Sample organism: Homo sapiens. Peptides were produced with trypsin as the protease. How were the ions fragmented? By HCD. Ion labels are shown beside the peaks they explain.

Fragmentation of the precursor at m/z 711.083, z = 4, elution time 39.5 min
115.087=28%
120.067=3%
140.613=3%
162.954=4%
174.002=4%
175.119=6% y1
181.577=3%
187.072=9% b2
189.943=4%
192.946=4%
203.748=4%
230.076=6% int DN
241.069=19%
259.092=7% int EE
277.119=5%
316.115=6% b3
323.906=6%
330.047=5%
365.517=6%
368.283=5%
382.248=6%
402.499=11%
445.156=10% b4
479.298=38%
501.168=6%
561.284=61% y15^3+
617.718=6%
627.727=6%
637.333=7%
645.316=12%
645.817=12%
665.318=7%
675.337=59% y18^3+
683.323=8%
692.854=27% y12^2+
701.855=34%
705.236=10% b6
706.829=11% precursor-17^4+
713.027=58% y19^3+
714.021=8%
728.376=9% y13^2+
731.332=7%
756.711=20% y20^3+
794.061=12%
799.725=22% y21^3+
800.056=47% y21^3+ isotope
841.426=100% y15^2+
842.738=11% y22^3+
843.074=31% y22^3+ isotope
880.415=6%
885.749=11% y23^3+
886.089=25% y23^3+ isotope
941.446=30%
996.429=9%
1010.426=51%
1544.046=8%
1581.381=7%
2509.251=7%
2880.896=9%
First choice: ADEEEMLDNLPEAGDSRVHNSTQKR
Reliability: 0.90
Lower-ranked matches: -
Modifications: none
Elemental formula: C114H185N37O46S
Calculated mass: 2840.2995 Da
Intensity explained: 57%
Bond coverage: 10 of 24
Order not fixed by the main ion series: A1-D2, D8-L10, P11-E12, G14-K24